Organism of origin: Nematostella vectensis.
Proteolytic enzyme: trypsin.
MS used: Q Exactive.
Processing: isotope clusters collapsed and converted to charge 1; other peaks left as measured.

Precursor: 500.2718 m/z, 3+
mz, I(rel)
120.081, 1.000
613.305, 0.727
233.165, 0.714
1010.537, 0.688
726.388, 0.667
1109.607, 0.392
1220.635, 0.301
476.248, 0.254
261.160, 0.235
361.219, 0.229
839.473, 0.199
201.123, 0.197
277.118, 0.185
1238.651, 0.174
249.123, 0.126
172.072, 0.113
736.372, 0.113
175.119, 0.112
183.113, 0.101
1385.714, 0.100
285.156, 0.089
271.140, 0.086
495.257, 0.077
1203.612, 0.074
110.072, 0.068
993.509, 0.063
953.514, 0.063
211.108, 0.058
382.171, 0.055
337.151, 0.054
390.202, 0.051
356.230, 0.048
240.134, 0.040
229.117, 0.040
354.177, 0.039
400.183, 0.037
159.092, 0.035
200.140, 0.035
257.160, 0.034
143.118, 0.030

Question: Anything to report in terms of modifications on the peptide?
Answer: Modifications to report: none.

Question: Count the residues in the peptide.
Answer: 13 residues.

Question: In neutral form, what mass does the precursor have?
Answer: Applying (m/z − 1.00728) × 3 yields 1497.794 Da.

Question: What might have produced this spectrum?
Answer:
1. LFEVGNILHDSVR - secure, 99%

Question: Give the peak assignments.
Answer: 175.119: y1, 361.219: y3, 476.248: y4, 613.305: y5, 726.388: y6, 839.473: y7, 953.514: y8, 1010.537: y9, 1109.607: y10, 1238.651: y11, 1385.714: y12, 261.160: b2, 390.202: b3, 257.160: y2-NH3, 993.509: y9-NH3, 1220.635: y11-H2O, 233.165: a2, 172.072: int. GN, 201.123: int. EV-CO, 211.108: int. EV-H2O, 229.117: int. EV, 249.123: int. FE-CO, 271.140: int. VGN, 277.118: int. FE, 285.156: int. GNI, 400.183: int. EVGN, 110.072: H immonium, 120.081: F immonium